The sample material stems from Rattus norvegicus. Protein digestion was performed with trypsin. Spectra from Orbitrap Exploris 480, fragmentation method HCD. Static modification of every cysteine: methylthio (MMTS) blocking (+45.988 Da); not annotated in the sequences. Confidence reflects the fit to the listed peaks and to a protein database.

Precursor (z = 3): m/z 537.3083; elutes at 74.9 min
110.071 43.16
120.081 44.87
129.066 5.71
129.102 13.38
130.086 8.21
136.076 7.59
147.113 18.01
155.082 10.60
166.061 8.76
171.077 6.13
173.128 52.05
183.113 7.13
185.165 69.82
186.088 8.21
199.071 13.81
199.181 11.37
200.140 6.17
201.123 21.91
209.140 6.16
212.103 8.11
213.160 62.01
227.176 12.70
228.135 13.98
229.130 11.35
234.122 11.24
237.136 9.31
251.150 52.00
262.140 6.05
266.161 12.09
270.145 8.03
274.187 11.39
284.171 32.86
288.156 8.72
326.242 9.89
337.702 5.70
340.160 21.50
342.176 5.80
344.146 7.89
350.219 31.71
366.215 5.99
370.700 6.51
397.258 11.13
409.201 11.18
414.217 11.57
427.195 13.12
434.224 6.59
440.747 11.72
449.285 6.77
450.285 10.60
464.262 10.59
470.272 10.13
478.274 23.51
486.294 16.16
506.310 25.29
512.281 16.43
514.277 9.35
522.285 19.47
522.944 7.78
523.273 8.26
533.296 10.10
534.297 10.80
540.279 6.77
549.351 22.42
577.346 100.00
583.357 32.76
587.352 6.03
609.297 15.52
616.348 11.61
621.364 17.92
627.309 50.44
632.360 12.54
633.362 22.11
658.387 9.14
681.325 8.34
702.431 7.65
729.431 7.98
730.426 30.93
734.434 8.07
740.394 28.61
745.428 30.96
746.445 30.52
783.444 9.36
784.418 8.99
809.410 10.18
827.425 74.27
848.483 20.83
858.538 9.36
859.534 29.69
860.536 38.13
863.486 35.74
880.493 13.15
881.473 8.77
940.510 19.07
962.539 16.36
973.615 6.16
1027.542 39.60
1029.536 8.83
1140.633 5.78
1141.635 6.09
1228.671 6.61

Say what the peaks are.
147.113 (y1 +K) | 284.171 (y2 +H) | 397.258 (y3 +L) | 783.444 (y7) | 880.493 (y8 +P) | 440.747 (y8++) | 1027.542 (y9 +F) | 514.277 (y9++) | 1140.633 (y10 +L) | 470.272 (b4) | 583.357 (b5 +L) | 730.426 (b6 +F) | 522.285 (b9++ +PTD) | 129.102 (y1-H2O) | 130.086 (y1-NH3) | 266.161 (y2-H2O) | 120.081 (b2-NH3++) | 702.431 (a6) | 110.071 (imm(H)) | 1141.635 (y10 isotope)

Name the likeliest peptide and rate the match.
VRVDLFPTDIGLHK
Estimated confidence: 99%
Likely also present: VLILVVSAEK (2+), giving 213.160 (b2) | 326.242 (b3) | 434.224 (y4) | 533.296 (y5) | 632.360 (y6)